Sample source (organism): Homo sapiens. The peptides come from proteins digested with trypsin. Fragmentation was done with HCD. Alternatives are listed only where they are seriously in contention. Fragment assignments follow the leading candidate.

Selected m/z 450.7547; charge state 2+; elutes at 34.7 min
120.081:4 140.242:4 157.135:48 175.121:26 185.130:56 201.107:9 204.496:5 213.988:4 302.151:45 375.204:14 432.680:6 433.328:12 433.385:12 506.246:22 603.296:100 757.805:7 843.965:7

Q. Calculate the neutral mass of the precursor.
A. Neutral mass: 899.495 Da; formula: (m/z − 1.00728) × 2.

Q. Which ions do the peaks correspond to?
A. 603.296 y5, 185.130 b2, 157.135 a2, 302.151 y5^2, 175.121 y1, 506.246 y4, 375.204 y3

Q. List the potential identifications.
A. ALLPMAQ[Deamidated]R
Certainty: very high
Competing matches: -

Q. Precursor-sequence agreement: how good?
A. Using the theoretical m/z of 450.7522, one obtains an error of +5.5 ppm.

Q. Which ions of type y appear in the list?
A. y1, y3, y4 and y5.

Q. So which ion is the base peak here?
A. m/z: 603.296 | Ion: y5 | Description: the last 5 residues (PMAQR), charge 1+

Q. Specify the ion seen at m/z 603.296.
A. m/z 603.296 corresponds to y5, i.e. the last 5 residues (PMAQR), charge 1+.